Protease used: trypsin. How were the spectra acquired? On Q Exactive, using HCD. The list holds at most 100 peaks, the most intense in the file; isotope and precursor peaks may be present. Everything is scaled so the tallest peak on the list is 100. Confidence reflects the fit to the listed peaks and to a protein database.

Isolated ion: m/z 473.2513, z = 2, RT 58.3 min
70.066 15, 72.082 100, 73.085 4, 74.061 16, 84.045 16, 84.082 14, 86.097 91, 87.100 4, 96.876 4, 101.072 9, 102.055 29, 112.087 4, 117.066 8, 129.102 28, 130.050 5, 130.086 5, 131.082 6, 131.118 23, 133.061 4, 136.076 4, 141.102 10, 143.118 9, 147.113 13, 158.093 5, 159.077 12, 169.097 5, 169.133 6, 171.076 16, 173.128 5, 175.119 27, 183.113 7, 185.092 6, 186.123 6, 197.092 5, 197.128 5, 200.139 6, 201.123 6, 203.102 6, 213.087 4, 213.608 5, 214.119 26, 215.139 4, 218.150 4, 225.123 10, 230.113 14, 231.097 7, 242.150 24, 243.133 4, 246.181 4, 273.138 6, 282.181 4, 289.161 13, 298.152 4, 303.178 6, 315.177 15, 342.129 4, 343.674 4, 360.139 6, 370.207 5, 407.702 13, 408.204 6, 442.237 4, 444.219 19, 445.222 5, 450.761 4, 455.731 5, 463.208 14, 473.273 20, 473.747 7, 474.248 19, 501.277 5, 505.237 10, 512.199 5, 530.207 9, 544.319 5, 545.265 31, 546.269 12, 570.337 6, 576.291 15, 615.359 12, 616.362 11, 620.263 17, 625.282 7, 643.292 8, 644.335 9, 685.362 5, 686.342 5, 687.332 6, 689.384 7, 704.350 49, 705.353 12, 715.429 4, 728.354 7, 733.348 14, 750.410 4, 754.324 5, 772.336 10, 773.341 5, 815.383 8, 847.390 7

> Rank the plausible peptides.
LQQLC[+57.0215]QR [firm]

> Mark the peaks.
imm Q-NH3 84.045; imm L/I 86.097; imm L/I isotope 87.100; imm Q 101.072; imm R-NH3 112.087; y1-NH3 158.093; y1 175.119; b2-NH3 225.123; b2 242.150; y2 303.178; b3 370.207; y3 463.208; y4 576.291; y5 704.350; y5 isotope 705.353; y6-NH3 815.383
Probably mixed in: VNIDTDNR/2 at m/z 473.73, with b2 214.119; y2 289.161; y4 505.237; y5 620.263; y6 733.348; y7 847.390